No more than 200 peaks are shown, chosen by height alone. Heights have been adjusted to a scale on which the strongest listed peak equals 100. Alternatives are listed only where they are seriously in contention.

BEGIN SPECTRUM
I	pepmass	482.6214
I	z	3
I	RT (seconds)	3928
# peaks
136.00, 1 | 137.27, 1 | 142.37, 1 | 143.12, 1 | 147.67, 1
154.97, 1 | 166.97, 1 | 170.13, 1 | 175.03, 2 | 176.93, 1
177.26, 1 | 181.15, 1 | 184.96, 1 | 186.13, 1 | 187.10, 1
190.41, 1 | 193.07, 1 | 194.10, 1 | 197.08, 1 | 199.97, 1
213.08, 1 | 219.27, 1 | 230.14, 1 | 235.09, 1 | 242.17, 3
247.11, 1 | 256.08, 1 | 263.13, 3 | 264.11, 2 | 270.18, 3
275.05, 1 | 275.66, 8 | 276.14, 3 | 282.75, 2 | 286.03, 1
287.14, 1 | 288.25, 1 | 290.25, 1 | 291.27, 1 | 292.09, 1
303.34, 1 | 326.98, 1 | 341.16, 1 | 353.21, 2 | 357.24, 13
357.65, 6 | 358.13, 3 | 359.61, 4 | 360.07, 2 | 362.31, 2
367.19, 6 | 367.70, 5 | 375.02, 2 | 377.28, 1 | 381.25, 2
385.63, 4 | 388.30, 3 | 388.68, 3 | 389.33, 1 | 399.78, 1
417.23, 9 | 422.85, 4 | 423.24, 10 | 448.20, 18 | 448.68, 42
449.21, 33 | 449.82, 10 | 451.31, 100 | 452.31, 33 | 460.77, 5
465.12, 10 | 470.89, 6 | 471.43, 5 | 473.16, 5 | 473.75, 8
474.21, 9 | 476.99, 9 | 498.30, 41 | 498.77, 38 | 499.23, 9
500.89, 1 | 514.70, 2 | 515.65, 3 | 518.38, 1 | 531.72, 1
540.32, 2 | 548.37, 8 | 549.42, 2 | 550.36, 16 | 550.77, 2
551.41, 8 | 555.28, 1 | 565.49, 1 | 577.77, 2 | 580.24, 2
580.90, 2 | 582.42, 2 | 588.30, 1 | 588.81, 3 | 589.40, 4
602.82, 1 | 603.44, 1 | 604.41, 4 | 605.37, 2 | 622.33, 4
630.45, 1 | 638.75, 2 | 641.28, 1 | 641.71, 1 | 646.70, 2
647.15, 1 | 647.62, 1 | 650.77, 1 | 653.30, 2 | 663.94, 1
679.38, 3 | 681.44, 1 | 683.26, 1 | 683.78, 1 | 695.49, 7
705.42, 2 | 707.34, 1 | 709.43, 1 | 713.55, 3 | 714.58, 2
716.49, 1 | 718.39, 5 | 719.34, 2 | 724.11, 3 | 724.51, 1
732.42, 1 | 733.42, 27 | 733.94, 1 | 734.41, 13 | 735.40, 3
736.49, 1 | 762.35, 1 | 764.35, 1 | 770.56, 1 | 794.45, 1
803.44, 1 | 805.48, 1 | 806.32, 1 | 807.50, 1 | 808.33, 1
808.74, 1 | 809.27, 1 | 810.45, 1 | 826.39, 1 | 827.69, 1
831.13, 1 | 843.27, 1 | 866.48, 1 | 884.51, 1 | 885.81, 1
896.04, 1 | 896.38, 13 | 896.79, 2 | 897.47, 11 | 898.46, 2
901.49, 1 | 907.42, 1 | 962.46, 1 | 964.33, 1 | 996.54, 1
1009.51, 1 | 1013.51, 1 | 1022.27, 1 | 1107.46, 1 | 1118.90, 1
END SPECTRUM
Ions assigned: 451.31 (y1 +K[TMTpro]); 550.36 (y2 +V); 275.66 (y2²⁺); 713.55 (y3 +Y); 357.24 (y3²⁺); 604.41 (b3 +[TMTpro]-DAI); 733.42 (b4 +E); 367.19 (b4²⁺); 896.38 (b5 +Y); 448.68 (b5²⁺); 498.30 (b6²⁺ +V); 695.49 (y3-H2O); 473.16 (b2-H2O); 476.99 (precursor-H2O³⁺); 452.31 (y1 13C); 605.37 (b3 13C)
Assignment: [TMTpro]-DAIEYVK[TMTpro]
Confidence: highly likely, 95%
Lower-ranked matches: none close
Mods: a TMTpro tag on the N-terminus and a TMTpro tag on K7; Calculated mass: 1444.8423 Da; Mass error: +0.1 ppm; Matched intensity: 45%

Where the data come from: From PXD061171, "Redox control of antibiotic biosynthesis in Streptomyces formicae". The sample is from Streptomyces formicae. Experimental condition: material: whole-cell biomass; medium: SFM agar; time: 5 days growth. Digestion: trypsin. Instrument and fragmentation method: Orbitrap Eclipse, CID. Expect fragment mass errors of up to 0.5 m/z.